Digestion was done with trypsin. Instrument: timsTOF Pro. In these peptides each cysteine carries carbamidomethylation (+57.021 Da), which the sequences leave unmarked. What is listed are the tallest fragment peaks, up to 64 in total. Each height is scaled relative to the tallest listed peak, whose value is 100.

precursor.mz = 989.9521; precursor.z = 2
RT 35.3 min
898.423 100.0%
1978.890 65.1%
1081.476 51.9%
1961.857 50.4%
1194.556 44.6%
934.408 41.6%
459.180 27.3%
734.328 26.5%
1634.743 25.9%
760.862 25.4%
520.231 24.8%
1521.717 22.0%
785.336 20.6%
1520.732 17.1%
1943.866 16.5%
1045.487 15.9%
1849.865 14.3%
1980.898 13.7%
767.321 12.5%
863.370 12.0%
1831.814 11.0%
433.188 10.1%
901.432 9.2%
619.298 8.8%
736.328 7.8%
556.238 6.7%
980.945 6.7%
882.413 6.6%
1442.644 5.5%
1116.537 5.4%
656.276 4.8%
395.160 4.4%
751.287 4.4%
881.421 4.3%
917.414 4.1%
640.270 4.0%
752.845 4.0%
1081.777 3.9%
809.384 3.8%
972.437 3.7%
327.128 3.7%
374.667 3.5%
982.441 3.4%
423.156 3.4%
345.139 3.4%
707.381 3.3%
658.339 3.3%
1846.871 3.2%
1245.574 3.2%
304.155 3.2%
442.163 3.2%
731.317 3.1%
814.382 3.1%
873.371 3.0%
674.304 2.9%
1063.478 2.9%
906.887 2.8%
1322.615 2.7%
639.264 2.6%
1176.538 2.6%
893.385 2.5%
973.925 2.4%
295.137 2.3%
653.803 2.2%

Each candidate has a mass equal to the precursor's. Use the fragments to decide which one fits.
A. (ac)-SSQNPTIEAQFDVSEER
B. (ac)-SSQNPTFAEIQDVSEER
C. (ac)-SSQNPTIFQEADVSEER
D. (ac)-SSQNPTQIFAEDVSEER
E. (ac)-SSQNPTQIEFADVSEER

D ((ac)-SSQNPTQIFAEDVSEER).

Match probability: 0.99
Peak assignments:
y4 520.23
y5 619.30
y6 734.33
y7 863.37
y8 934.41
y9 1081.48
y10 1194.56
y11 1322.62
y13 1520.73
y13++ 760.86
y14 1634.74
y16 1849.87
b3 345.14
b4 459.18
b5 556.24
b7 785.34
b8 898.42
b9 1045.49
b10 1116.54
b11 1245.57
y9-H2O 1063.48
y10-H2O 1176.54
y14-NH3++ 809.38
y16-H2O 1831.81
b3-H2O 327.13
b4-NH3 442.16
b6-H2O 639.26
b7-H2O 767.32
b13-NH3 1442.64
p-H2O++ 980.95
p 1978.89